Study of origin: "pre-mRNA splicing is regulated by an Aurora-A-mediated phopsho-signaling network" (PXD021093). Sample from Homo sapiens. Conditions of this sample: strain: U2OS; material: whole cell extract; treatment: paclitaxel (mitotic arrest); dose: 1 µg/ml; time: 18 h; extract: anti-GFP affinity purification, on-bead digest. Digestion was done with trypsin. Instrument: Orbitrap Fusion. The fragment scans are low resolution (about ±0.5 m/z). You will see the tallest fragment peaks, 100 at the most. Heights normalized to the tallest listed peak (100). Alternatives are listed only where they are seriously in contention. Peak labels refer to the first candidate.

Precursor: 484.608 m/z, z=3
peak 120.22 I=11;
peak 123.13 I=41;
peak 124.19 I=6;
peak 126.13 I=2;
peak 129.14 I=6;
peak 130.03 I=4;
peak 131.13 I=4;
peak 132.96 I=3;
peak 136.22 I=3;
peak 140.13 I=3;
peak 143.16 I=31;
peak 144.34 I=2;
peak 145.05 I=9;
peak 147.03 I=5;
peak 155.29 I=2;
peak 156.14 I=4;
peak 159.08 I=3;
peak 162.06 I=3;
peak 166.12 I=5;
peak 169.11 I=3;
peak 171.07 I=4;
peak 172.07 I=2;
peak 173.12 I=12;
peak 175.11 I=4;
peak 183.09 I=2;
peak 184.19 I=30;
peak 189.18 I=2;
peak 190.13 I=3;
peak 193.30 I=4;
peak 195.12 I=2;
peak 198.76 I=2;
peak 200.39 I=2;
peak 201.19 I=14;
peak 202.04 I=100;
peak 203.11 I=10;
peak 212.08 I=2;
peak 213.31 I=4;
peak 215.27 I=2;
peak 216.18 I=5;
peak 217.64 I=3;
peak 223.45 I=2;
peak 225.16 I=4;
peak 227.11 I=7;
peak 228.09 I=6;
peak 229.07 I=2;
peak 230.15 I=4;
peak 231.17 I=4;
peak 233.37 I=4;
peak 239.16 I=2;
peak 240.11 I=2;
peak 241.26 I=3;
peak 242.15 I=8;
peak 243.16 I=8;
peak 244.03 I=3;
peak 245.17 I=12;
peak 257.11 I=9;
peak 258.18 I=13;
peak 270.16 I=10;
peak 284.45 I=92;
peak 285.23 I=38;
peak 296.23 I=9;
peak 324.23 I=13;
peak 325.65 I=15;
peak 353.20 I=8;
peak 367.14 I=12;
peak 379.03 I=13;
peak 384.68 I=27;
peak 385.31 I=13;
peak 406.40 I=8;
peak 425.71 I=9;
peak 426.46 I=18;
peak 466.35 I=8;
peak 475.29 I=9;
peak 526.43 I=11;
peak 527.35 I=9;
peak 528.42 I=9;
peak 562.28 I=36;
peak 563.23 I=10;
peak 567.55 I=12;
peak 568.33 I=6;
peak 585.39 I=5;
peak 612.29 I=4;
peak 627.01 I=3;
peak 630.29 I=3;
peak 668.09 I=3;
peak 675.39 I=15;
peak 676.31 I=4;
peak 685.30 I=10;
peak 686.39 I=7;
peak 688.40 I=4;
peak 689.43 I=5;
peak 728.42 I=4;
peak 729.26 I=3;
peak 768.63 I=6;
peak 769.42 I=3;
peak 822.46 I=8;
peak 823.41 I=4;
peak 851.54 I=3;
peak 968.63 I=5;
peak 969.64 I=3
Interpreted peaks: 120.22 is imm(F), 147.03 is y1+, 173.12 is a2+, 201.19 is b2+, 257.11 is y2-H2O+, 258.18 is y2-NH3+, 296.23 is b3-H2O+, 475.29 is y4+, 526.43 is y9++, 562.28 is y5+, 563.23 is y5+ M+1, 630.29 is b6+, 675.39 is y6+, 676.31 is y6+ M+1, 822.46 is y7+, 823.41 is y7+ M+1
ID: LSISTQFLSSLQK (90%)
Formula: C65H110N16O21 | Matched intensity: 18% | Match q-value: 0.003